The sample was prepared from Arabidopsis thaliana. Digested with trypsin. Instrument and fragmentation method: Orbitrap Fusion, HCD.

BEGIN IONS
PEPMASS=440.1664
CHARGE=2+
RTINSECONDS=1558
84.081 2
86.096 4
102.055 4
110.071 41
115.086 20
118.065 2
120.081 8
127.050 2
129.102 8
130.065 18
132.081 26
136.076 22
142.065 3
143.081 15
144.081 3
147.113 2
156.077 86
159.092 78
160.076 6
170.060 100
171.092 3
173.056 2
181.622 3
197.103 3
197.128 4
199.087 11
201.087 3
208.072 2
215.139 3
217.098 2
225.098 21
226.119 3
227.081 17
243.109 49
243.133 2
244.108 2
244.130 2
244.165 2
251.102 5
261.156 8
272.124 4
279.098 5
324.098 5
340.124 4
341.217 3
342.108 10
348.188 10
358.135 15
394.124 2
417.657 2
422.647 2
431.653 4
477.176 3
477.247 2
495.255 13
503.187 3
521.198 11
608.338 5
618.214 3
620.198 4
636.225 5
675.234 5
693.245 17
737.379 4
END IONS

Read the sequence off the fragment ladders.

The 2+ precursor at m/z 440.1664 corresponds to a neutral mass of 878.318 Da.

Beginning at water plus a proton (19.018), read the y ions from the C-terminus:
y1 156.077: +137.059 = H
y2 243.109: +87.032 = S
y3 358.135: +115.026 = D
y4 521.198: +163.063 = Y
y5 636.225: +115.027 = D
y6 693.245: +57.020 = G
Whole peptide (MH+) minus the last y ion: 186.08 = W

The peptide assignment is WGDYDSH, for which the calculated mass is 878.319 Da.

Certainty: high, 99%
Marked peaks:
110.071,H immonium
136.076,Y immonium
156.077,y1
159.092,W immonium
173.056,internal GD
225.098,y2-H2O
243.109,y2
244.108,b2
251.102,internal DY-CO
279.098,internal DY
340.124,y3-H2O
358.135,y3
394.124,internal DYD
431.653,prec-NH3++
503.187,y4-H2O
521.198,y4
618.214,y5-H2O
636.225,y5
675.234,y6-H2O
693.245,y6